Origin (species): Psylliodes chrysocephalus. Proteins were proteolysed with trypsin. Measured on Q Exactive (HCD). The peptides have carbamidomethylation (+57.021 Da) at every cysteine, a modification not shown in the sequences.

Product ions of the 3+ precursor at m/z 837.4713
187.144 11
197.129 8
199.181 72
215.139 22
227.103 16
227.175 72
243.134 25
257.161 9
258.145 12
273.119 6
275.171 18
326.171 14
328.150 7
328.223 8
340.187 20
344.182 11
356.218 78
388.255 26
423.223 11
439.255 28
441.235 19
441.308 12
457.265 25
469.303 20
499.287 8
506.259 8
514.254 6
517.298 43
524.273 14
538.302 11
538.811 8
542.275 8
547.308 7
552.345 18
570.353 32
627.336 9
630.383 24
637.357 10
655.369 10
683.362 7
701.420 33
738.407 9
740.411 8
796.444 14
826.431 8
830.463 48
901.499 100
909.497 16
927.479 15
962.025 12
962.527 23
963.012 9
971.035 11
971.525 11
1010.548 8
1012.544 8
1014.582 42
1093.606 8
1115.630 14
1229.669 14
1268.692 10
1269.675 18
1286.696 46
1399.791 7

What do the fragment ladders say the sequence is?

The 3+ precursor ion, m/z 837.4713, has neutral mass 2509.392 Da.

y ladder from the C-terminus, baseline water + proton = 19.018:
y2 275.171: +256.153 = perhaps K + Q (order unknown)
y3 388.255: +113.084 = L/I
y4 517.298: +129.043 = E
y5 630.383: +113.085 = L/I
y6 701.420: +71.037 = A
y7 830.463: +129.043 = E
y8 901.499: +71.036 = A
y9 1014.582: +113.083 = L/I
y10 1115.630: +101.048 = T
y11 1229.669: +114.039 = N
y12 1286.696: +57.027 = G
y13 1399.791: +113.095 = L/I
From the final y ion to the whole peptide (MH+): 1110.61 = a stretch that the mass alone does not identify

b series | from N-terminus | start H+ (1.007):
b2 227.175: +226.168 = maybe L/I + L/I
b3 356.218: +129.043 = E
b4 469.303: +113.085 = L/I
b5 570.353: +101.050 = T
b7 796.444: +226.091 = perhaps E + P (order unknown)

b 796.444 plus y 1399.791 differs from the neutral mass plus two protons by 315.17 = a stretch that the mass alone does not identify

What the steps support is [226.168]ELT[226.091][315.17]LGNTLAEALEL[256.153]; they leave the rest open. L = Leu or Ile.

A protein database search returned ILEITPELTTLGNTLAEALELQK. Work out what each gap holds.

- IL: calculated 226.168, observed 226.168
- PE: calculated 226.095, observed 226.091
- LTT: calculated 315.179, observed 315.17
- QK: calculated 256.154, observed 256.153
Total: 2509.389 Da calculated, 2509.392 Da from the precursor.

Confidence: 99%
Peak labels:
187.144  int IT-CO
197.129  int IT-H2O
199.181  a2
215.139  int IT
227.103  int PE
227.175  b2
243.134  int LE
257.161  y2-H2O
258.145  y2-NH3
273.119  int GNT
275.171  y2
326.171  int EIT-H2O
328.150  int TPE
328.223  a3
340.187  int PEL
344.182  int EIT
356.218  b3
388.255  y3
441.235  int EITP
441.308  a4
457.265  int LEIT
469.303  b4
499.287  y4-H2O
517.298  y4
552.345  b5-H2O
570.353  b5
630.383  y5
655.369  int PELTTL
701.420  y6
796.444  b7
830.463  y7
901.499  y8
962.025  y18-H2O 2+
962.527  y18-NH3 2+
971.035  y18 2+
1012.544  y19-H2O 2+
1014.582  y9
1093.606  b10-H2O
1115.630  y10
1229.669  y11
1268.692  y12-H2O
1269.675  y12-NH3
1286.696  y12
1399.791  y13